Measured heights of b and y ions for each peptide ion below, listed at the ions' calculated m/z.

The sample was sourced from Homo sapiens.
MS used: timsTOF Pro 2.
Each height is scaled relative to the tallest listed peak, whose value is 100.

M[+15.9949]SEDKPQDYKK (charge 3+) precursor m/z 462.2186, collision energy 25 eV
219.64 65 y3^2
389.71 49 y6^2
438.27 17 y3
474.19 20 b8^2
553.30 8 y4
619.31 100 y10^2
681.36 8 y5
778.41 20 y6

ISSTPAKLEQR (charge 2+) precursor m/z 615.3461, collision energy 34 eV
288.16 27 b3
303.18 62 y2
432.22 48 y3
545.30 38 y4
673.40 88 y5
685.39 9 b7
744.44 37 y6
841.49 100 y7
927.51 44 b9
942.54 19 y8
1029.57 35 y9
1055.57 24 b10
1116.60 19 y10

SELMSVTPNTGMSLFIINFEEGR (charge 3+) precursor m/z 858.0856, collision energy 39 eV
330.17 44 b3
361.18 40 y3
490.23 60 y4
637.29 39 y5
647.31 38 b6
751.34 94 y6
864.42 100 y7
864.42 50 y15^2
912.95 36 y16^2
977.51 38 y8
1124.57 51 y9
1237.66 31 y10

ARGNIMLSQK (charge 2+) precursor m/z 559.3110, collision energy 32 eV
362.20 100 y3
399.21 39 b4
475.29 97 y4
512.29 87 b5
643.33 37 b6
756.42 85 b7
833.45 45 y7
843.45 21 b8
971.51 48 b9

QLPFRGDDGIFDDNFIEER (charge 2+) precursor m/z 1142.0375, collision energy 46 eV
433.20 39 y3
642.37 55 b5
807.40 97 y6
922.43 100 y7
1184.52 18 y9
1354.63 42 y11
1361.65 19 b12
1469.65 18 y12
1476.68 35 b13

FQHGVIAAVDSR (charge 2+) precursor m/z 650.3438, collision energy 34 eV
262.15 41 y2
276.13 32 b2
377.18 28 y3
413.19 46 b3
476.25 15 y4
547.28 38 y5
569.28 61 b5
618.32 44 y6
682.37 8 b6
731.40 81 y7
824.44 9 b8
830.47 18 y8
887.49 100 y9
1024.55 50 y10
1038.54 25 b10

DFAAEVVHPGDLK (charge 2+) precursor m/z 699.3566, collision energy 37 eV
263.10 100 b2
334.14 38 b3
405.18 46 b4
432.25 38 y4
529.30 68 y5
534.22 26 b5
633.29 56 b6
666.36 31 y6
864.49 32 y8
869.42 39 b8
993.54 20 y9
1064.57 54 y10
1135.61 11 y11